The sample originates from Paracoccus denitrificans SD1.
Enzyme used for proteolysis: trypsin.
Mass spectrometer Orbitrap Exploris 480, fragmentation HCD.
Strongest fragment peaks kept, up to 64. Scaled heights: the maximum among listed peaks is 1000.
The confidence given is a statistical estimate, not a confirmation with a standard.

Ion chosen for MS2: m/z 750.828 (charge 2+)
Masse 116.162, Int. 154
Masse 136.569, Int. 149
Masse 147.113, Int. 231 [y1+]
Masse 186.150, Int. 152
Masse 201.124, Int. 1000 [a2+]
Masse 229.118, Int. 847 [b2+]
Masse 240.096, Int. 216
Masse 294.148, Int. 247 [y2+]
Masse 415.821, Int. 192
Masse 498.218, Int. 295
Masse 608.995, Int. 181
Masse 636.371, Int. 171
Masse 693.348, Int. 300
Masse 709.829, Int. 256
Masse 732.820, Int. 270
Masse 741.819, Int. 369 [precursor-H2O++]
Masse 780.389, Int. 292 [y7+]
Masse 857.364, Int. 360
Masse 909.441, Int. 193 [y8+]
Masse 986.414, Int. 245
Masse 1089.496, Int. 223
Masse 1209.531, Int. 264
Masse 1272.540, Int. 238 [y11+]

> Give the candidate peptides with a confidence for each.
VETDM(+15.99)ESGQTIM(+15.99)K
ID confidence: very high
Other possibilities: nothing close